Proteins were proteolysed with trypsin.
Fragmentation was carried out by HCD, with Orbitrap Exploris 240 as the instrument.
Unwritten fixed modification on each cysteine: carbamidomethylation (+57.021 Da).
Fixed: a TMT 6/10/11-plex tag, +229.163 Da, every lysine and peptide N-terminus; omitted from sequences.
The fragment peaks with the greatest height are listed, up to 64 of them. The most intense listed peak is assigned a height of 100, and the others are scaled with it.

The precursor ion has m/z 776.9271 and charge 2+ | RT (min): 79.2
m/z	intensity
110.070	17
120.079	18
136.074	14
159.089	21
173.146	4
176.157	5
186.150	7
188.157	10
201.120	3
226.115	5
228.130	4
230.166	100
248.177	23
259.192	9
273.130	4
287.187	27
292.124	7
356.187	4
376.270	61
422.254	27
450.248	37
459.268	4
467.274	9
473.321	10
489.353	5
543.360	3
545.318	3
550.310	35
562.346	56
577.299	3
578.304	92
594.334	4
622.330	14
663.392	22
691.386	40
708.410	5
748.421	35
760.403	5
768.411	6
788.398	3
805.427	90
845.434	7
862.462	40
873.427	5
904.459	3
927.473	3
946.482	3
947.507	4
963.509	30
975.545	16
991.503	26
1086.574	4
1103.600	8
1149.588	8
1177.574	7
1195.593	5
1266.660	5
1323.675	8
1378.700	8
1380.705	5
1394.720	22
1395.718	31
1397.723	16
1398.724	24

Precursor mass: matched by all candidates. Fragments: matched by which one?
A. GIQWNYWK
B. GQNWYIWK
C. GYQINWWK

Answer C: GYQINWWK. Number of matched b and y ions: 6 for A, 5 for B and 13 for C.

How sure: 99%
Matched peaks: {"immonium Y": 136.074, "immonium W": 159.089, "int. IN": 228.130, "intact tag": 230.166, "a1": 259.192, "b1": 287.187, "int. YQ": 292.124, "int. QIN": 356.187, "y1": 376.270, "a2": 422.254, "b2": 450.248, "y2-NH3": 545.318, "a3": 550.310, "y2": 562.346, "b3": 578.304, "a4": 663.392, "b4": 691.386, "y3": 748.421, "prec-NH3^2": 768.411, "b5-NH3": 788.398, "b5": 805.427, "y4-NH3": 845.434, "y4": 862.462, "a6": 963.509, "y5": 975.545, "b6": 991.503, "y6-NH3": 1086.574, "y6": 1103.600, "a7": 1149.588, "b7": 1177.574, "y7": 1266.660}